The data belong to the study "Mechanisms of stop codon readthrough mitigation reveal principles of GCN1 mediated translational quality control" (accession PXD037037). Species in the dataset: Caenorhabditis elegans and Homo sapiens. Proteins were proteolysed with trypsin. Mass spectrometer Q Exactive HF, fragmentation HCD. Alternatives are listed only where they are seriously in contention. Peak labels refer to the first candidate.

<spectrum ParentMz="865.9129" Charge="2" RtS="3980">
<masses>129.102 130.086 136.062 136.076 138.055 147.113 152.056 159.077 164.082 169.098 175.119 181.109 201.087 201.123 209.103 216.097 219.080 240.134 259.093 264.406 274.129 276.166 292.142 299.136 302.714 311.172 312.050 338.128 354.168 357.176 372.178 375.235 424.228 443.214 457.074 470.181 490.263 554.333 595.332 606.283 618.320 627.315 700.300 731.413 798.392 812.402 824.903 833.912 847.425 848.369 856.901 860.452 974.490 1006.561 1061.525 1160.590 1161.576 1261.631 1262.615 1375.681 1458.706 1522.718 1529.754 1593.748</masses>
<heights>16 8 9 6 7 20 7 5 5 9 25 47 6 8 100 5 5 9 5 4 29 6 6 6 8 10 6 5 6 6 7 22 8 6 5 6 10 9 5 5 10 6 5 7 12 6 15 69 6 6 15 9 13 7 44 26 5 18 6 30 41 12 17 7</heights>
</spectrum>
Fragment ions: 175.12 y1 +R; 276.17 y2 +T; 375.24 y3 +V; 490.26 y4 +D; 618.32 y5 +Q; 860.45 y7 +EL; 974.49 y8 +N; 1061.53 y9 +S; 1160.59 y10 +V; 1261.63 y11 +T; 1375.68 y12 +N; 1522.72 y13 +M(+15.99); 1593.75 y14 +A; 209.10 b2 +HA; 470.18 b4 +M(+15.99)N; 1529.75 y14-CH4SO; 292.14 b3-CH4SO; 338.13 b3-H2O; 181.11 a2; 833.91 prec-CH4SO 2+; 856.90 prec-H2O 2+; 201.12 int. TV; 216.10 int. NT; 219.08 int. AM(+15.99); 357.18 int. NEL
Assignment: HAM(+15.99)NTVSNELQDVTR
Chance of being right: 99%
Chemical formula: C69H115N23O27S | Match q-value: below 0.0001 | From protein: Vesicle-trafficking protein SEC22b (sec-22, Q94241) | Taxon: Caenorhabditis elegans | Stretches of unproven order: E9-L10